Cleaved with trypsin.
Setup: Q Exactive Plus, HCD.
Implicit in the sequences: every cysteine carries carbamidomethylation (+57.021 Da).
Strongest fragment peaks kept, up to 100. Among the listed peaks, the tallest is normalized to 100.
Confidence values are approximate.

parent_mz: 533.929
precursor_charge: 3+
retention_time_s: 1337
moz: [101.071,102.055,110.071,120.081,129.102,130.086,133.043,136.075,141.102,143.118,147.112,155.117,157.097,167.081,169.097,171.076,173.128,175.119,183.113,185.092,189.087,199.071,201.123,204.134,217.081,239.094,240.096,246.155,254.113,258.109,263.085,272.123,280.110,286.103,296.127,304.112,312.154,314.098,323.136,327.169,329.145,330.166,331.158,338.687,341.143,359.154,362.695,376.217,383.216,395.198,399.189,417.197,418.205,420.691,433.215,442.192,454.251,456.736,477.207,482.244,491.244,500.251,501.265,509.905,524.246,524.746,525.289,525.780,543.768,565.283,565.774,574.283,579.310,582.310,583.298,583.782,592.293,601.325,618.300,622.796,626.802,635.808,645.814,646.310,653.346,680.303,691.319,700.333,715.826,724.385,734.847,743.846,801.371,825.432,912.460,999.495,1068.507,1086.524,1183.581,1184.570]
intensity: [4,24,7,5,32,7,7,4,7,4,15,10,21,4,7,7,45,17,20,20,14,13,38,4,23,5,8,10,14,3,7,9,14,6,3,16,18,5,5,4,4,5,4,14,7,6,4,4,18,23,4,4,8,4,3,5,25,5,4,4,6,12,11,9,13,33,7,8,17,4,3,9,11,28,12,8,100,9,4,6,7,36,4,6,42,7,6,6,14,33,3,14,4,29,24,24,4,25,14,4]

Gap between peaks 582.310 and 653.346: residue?
The spacing of 71.036 matches alanine (A), whose residue mass is 71.037.

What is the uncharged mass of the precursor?
Subtract 1.00728 from the m/z and multiply the result by 3: 1598.765 Da.

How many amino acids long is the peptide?
Peptide length = 16 residues.

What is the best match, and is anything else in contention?
LSESPSSSTAAQAHAR
How sure: almost certain
Also possible: nothing close

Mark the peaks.
592.293: y12(2+) | 173.128: a2 | 653.346: y6 | 201.123: b2 | 635.808: y13(2+) | 724.385: y7 | 825.432: y8 | 582.310: y5 | 454.251: y4 | 1086.524: y11 | 999.495: y10 | 102.055: imm E | 912.460: y9 | 217.081: internal SE | 157.097: internal SP-CO | 183.113: b2-H2O | 185.092: internal SP | 312.154: b3-H2O | 383.216: y3 | 175.119: y1 | 543.768: y11(2+) | 304.112: internal SES | 254.113: internal SPS-H2O | 743.846: y15(2+) | 189.087: internal ST | 1183.581: y12 | 199.071: internal SE-H2O | 500.251: y10(2+) | 246.155: y2 | 272.123: internal SPS | 583.782: y12-NH3(2+) | 110.071: imm H | 171.076: internal ST-H2O | 626.802: y13-H2O(2+) | 700.333: y14(2+) | 691.319: y14-H2O(2+) | 359.154: internal SPSS | 491.244: y10-H2O(2+) | 286.103: internal SES-H2O | 456.736: y9(2+) | 330.166: b3 | 417.197: b4 | 362.695: y7(2+) | 399.189: b4-H2O | 565.283: y5-NH3 | 167.081: internal SP-H2O | 331.158: internal STAA | 101.071: imm Q | 1068.507: y11-H2O | 734.847: y15-H2O(2+)